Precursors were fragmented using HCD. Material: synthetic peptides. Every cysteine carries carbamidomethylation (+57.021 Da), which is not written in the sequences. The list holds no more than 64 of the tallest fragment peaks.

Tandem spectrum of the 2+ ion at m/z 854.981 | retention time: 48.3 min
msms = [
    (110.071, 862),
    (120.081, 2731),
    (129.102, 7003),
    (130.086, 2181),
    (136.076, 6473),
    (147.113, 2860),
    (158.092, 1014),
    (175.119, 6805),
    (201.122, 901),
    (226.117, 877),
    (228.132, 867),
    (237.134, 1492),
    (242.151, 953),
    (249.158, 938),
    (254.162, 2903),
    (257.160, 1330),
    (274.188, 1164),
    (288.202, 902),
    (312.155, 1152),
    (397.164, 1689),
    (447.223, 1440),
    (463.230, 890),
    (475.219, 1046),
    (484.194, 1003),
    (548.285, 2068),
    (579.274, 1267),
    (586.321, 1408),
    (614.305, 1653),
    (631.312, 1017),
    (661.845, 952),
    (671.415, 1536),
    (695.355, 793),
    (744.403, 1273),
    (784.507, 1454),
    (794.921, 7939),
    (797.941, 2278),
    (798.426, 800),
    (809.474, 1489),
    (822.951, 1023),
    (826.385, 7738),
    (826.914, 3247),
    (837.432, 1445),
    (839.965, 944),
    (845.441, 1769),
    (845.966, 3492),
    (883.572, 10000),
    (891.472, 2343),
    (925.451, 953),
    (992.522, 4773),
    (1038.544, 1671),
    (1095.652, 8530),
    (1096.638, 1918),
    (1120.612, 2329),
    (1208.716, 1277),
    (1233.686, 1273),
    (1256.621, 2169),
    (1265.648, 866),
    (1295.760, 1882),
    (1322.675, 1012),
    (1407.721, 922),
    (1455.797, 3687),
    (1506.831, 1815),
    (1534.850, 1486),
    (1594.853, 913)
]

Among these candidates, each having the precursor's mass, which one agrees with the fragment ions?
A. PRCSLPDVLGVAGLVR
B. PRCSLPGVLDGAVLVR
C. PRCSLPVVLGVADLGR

The peptide is PRCSLPDVLGVAGLVR (A).

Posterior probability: 99%
Matched peaks: y_9 (883.572), y_11 (1095.652), b_7 (826.385), y_1 (175.119), y_14 (1455.797), precursor-H2O++ (845.966), b_2 (254.162), y_15-NH3++ (797.941), b_10++ (548.285), y_13 (1295.760), b_3-NH3 (397.164), b_9 (1038.544), b_5 (614.305), y_7 (671.415), b_2-NH3 (237.134), b_15 (1534.850), y_8 (784.507), y_2-NH3 (257.160), y_12 (1208.716), y_2 (274.188), int(PDV) (312.155), y_1-NH3 (158.092), b_13 (1322.675), b_4-NH3 (484.194), int(AGL) (242.151), b_8 (925.451), b_13++ (661.845), y_15-NH3 (1594.853), int(SL) (201.122), b_8++ (463.230), int(GVA) (228.132), b_12 (1265.648)